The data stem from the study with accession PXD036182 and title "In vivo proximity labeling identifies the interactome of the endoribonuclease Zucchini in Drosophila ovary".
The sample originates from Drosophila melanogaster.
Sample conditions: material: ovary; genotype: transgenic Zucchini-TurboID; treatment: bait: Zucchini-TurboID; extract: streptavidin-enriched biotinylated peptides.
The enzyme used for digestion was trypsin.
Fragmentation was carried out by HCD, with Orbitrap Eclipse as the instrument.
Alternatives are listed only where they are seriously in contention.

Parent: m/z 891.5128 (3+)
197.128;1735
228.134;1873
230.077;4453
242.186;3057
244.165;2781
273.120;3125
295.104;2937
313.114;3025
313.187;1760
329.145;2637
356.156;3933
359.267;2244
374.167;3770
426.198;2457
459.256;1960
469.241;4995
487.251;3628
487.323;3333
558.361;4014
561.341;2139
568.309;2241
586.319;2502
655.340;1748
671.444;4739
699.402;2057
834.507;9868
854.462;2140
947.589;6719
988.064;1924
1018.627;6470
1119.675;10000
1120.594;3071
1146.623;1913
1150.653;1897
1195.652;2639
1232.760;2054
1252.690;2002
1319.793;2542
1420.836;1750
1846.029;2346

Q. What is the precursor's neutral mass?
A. First m/z − 1.00728, then × 3: 2671.517 Da.

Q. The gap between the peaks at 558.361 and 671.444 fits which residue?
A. Peak-to-peak difference 113.083; matches leucine or isoleucine (L/I), residue mass 113.084.

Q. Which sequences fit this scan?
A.
  TGNTIVLKPAEQTSLTALYIAQLVK	99%

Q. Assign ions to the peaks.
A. 359.267 y3, 487.323 y4, 244.165 y4++, 558.361 y5, 671.444 y6, 834.507 y7, 947.589 y8, 1018.627 y9, 1119.675 y10, 1232.760 y11, 1319.793 y12, 1420.836 y13, 1846.029 y17, 273.120 b3, 374.167 b4, 487.251 b5, 586.319 b6, 699.402 b7, 1252.690 b12, 356.156 b4-H2O, 469.241 b5-H2O, 568.309 b6-H2O, 854.462 b17-H2O++, 459.256 a5, 242.186 int. LK, 313.187 int. IAQ, 329.145 int. AEQ, 426.198 int. PAEQ

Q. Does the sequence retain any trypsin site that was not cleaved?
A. No.

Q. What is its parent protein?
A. aldehyde dehydrogenase (NAD(+)) (Q4QPQ0), residues 248 to 272 (shared; other genes: 1).

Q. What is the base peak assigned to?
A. The peak at m/z 1119.675 is the ion y10, which here means the last 10 residues (TALYIAQLVK), charge 1+.

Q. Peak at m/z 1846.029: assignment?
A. m/z 1846.029 represents y17, namely the last 17 residues (PAEQTSLTALYIAQLVK), charge 1+.